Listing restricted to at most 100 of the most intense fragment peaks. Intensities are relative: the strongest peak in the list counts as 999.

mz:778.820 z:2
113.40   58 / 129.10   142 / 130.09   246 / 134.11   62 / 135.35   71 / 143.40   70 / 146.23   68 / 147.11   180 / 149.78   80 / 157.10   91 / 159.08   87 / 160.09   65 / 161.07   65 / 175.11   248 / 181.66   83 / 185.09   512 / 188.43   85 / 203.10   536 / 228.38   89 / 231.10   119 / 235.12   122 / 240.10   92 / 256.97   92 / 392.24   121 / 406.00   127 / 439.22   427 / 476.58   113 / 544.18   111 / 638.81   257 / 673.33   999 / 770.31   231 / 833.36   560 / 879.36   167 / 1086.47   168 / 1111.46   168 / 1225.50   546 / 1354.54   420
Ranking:
1. TTENN[Deamidated]YC[Carbamidomethyl]PHYEK, probability 0.85
2. TTEN[Deamidated]NYC[Carbamidomethyl]PHYEK, probability 0.10
The doubt is over which residue is modified.
Molecular formula: C66H93N17O25S
Intensity explained: 71%
Protein: Ephrin-B1 (EFNB1, P98172)
Species: Homo sapiens
Measured neutral mass: 1555.625 Da
Order not fixed by the main ion series: N5-Y6, P8-H9, Y10-E11
Identified fragments for the leading candidate: y1 at 147.11; y3 at 439.22; y5 at 673.33; y6 at 833.36; y8 at 1111.46; y9 at 1225.50; y10 at 1354.54; b2 at 203.10; y1-H2O at 129.10; y1-NH3 at 130.09; b2-H2O at 185.09; a2 at 175.11; precursor-NH3 2+ at 770.31; internal TE at 231.10; internal PH at 235.12

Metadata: Sample species: Homo sapiens. Experimental condition: run type: fraction series; strain: MHCC97H; material: cells; health: hepatocellular carcinoma; method: Q Exactive, data-dependent LC-MS/MS; fraction: fraction 14. The fragmentation method was HCD.